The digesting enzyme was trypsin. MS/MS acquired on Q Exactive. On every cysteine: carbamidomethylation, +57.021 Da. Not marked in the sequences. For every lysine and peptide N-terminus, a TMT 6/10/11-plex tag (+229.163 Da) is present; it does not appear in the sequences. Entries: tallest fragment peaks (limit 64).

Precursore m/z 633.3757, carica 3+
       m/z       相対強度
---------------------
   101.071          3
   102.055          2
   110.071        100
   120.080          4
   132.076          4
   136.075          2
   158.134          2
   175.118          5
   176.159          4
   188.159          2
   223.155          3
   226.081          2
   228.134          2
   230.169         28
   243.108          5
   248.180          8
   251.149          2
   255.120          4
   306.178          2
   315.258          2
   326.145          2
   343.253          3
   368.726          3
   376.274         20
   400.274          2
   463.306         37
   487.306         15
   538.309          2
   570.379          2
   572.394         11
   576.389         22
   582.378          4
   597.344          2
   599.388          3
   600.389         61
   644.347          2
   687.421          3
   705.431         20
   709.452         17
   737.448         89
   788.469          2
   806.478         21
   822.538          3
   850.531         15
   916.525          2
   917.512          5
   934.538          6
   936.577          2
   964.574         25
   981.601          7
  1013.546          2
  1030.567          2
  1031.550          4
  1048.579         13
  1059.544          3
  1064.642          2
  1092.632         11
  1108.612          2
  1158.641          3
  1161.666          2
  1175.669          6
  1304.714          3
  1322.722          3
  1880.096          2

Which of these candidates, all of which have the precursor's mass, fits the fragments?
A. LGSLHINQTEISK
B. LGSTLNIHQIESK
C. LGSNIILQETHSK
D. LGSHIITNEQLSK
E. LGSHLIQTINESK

The answer is LGSLHINQTEISK, option A.

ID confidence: 99%
What each peak is: imm Q 101.071, imm E 102.055, imm H 110.071, int. LH-CO 223.155, int. IN 228.134, intact tag 230.169, int. NQ 243.108, int. LH 251.149, a1 315.258, b1 343.253, y1 376.274, b2 400.274, y2 463.306, b3 487.306, b8-NH3^2+ 538.309, a4 572.394, y3 576.389, b4-H2O 582.378, b9^2+ 597.344, b4 600.389, y4-H2O 687.421, y4 705.431, a5 709.452, b5 737.448, y5-H2O 788.469, y5 806.478, a6 822.538, b6 850.531, y6-H2O 916.525, y6-NH3 917.512, y6 934.538, a7 936.577, b7 964.574, y7-H2O 1030.567, y7-NH3 1031.550, y7 1048.579, a8 1064.642, b8 1092.632, y8 1161.666, b9-H2O 1175.669, b10-H2O 1304.714, b10 1322.722